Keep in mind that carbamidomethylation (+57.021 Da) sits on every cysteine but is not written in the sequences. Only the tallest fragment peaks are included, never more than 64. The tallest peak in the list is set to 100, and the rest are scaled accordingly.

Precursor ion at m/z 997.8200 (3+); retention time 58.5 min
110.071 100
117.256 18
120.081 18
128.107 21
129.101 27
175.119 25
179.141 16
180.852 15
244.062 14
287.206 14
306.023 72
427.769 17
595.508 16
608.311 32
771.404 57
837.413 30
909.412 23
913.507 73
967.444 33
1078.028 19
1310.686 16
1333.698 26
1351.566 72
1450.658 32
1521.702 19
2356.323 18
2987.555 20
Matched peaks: 110.071 (imm(H)), 128.107 (a1), 175.119 (y1), 608.311 (y5), 771.404 (b15^2+), 837.413 (b8), 909.412 (y8), 1078.028 (y20^2+), 1333.698 (b13), 1351.566 (y12), 1450.658 (y13), 1521.702 (y14)
Best hit: (ac)-LSGTEAHVLGLVNHAVAQNEEGDAAYQR [very weak]

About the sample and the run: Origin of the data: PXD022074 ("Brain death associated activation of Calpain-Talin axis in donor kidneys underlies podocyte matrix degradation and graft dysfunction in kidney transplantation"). The biological source of the sample is Homo sapiens. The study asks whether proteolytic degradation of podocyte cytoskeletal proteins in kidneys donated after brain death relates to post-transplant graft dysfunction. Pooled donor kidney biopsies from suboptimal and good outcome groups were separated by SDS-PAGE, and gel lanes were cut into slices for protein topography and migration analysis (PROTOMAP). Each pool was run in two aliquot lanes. Conditions of this sample: run type: fraction series; material: kidney cortex biopsy, pooled; fraction: gel slice 17. Protein cleavage by trypsin. MS/MS acquired on Q Exactive HF.